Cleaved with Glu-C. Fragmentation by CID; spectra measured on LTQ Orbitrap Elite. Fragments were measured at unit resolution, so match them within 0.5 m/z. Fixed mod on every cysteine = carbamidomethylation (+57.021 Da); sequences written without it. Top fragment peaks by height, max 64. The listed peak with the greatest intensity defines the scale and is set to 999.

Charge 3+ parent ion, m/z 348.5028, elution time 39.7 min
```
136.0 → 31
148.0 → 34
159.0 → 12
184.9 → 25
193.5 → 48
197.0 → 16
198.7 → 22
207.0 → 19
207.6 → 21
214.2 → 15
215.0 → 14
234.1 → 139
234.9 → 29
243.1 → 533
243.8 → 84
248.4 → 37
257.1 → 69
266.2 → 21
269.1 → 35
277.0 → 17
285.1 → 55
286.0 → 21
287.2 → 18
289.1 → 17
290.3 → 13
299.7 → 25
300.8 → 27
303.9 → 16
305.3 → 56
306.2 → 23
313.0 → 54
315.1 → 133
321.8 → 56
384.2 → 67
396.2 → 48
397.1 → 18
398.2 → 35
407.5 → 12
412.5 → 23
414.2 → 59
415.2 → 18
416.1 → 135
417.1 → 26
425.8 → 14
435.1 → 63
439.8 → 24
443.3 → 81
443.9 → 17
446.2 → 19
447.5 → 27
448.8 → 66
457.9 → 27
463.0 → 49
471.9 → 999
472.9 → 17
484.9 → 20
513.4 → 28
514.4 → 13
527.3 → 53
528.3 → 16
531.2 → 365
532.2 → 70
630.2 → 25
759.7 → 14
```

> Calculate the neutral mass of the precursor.
1042.487 Da, i.e. (m/z − 1.00728) × 3.

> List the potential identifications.
TGRVVDMHE - secure

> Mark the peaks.
y8^2+ 471.9, y4 531.2, y3 416.1, b3 315.1, y7^2+ 443.3, y4 13C 532.2, b8^2+ 448.8, b4 414.2, y2 285.1, b4-18 396.2, y1 148.0, b5 513.4, y3 13C 417.1, y5 630.2, y4^2+ 266.2, b4^2+ 207.6, b4-18 13C 397.1, b4 13C 415.2, b5 13C 514.4

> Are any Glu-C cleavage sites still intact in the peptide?
None present.

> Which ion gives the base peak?
It is y8^2+ at m/z 471.9: the last 8 residues (GRVVDMHE), charge 2+.